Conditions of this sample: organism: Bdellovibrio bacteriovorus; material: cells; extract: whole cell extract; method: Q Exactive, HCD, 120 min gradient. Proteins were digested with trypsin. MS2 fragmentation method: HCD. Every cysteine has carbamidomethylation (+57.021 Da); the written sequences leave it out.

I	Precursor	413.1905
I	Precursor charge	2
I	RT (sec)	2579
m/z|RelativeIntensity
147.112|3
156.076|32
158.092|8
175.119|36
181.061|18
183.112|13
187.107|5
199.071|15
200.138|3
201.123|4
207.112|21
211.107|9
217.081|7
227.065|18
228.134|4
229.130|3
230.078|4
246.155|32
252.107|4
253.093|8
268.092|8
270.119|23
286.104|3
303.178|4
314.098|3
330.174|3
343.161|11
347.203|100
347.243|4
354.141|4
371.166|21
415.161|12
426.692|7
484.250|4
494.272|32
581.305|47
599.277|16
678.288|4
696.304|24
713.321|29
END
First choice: EDSFTAR, 99%
Chemical formula: C34H52N10O14; Theoretical neutral mass: 824.3664 Da; Precursor error: +0.0 ppm; Matched intensity: 48%; Protein match: FecR protein domain-containing protein (Bd1118, Q6MNW2); Position in protein: 343-349; Observed mass: 824.366 Da; Stretches of unproven order: E1-D2
Peaks accounted for: 158.092 is y1-NH3, 175.119 is y1, 217.081 is a2, 227.065 is b2-H2O, 229.130 is y2-NH3, 246.155 is y2, 314.098 is b3-H2O, 330.174 is y3-NH3, 347.203 is y3, 494.272 is y4, 581.305 is y5